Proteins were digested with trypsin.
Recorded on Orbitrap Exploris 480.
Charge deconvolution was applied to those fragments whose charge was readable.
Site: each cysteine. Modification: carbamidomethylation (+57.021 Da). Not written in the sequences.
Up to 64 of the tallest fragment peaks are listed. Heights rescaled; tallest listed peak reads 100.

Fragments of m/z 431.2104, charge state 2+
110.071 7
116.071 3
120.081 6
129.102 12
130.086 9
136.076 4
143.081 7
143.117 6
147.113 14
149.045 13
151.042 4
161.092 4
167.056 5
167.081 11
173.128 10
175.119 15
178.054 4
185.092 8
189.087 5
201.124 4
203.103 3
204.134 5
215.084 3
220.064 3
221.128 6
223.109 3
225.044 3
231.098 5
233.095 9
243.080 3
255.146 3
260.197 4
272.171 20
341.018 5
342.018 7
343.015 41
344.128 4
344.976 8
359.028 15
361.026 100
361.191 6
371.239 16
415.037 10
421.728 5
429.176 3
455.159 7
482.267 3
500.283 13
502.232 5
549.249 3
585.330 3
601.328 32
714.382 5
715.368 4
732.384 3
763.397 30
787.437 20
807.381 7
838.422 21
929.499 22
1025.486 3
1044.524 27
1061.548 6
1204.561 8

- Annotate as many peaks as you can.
  175.119 y1; 272.171 y2; 371.239 y3; 500.283 y4; 601.328 y5; 255.146 y2-NH3; 482.267 y4-H2O; 243.080 b2-H2O; 344.128 b3-H2O; 233.095 a2

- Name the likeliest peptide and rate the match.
  EMTEVPR
Match confidence: 0.99

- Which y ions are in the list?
  y1, y2, y3, y4 and y5.

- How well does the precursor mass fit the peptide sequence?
  Calc. m/z 431.2104, error +0.1 ppm.